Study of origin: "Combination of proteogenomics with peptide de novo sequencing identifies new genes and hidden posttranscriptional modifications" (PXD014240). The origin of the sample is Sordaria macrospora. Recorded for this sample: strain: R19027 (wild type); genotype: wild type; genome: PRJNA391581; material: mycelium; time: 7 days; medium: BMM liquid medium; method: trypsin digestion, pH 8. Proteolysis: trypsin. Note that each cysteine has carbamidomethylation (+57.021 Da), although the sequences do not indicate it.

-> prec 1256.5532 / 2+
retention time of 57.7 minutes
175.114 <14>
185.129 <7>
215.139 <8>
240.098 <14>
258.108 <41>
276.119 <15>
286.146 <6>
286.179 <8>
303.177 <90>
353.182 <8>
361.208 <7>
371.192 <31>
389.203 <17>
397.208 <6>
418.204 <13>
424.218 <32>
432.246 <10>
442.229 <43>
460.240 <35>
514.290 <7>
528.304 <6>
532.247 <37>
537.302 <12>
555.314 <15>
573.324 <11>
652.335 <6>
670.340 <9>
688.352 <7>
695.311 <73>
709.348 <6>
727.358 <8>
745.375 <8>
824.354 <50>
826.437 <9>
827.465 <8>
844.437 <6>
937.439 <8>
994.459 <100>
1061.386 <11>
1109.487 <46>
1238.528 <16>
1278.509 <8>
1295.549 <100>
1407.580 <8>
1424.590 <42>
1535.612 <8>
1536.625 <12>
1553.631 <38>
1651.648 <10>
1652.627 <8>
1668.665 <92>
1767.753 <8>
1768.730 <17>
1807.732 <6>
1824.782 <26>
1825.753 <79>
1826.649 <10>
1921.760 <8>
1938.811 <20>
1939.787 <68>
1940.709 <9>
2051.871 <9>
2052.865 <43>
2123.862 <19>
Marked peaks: 303.177 = y2; 418.204 = y3; 532.247 = y4; 695.311 = y5; 824.354 = y6; 937.439 = y7; 994.459 = y8; 1109.487 = y9; 1238.528 = y10; 1295.549 = y11; 1424.590 = y12; 1553.631 = y13; 1668.665 = y14; 1939.787 = y17; 2052.865 = y18; 276.119 = b3; 389.203 = b4; 460.240 = b5; 573.324 = b6; 688.352 = b7; 745.375 = b8; 844.437 = b9; 1535.612 = y13-H2O; 1651.648 = y14-NH3; 1807.732 = y16-NH3; 1921.760 = y17-H2O; 258.108 = b3-H2O; 371.192 = b4-H2O; 442.229 = b5-H2O; 555.314 = b6-H2O; 670.340 = b7-H2O; 727.358 = b8-H2O; 826.437 = b9-H2O; 361.208 = a4; 432.246 = a5; 185.129 = int(LA); 215.139 = int(TL); 1536.625 = y13-H2O+i
Proposed peptide: SSTLALDGVDEEGEDGLEYNDQR - 0.99
Modifications: none
Error: +1.3 ppm
Bond coverage: 19 of 22
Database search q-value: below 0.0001
Protein match: Ribose-phosphate pyrophosphokinase 1 (SMACR_01739, A0A8S9A267)
Location: 268-290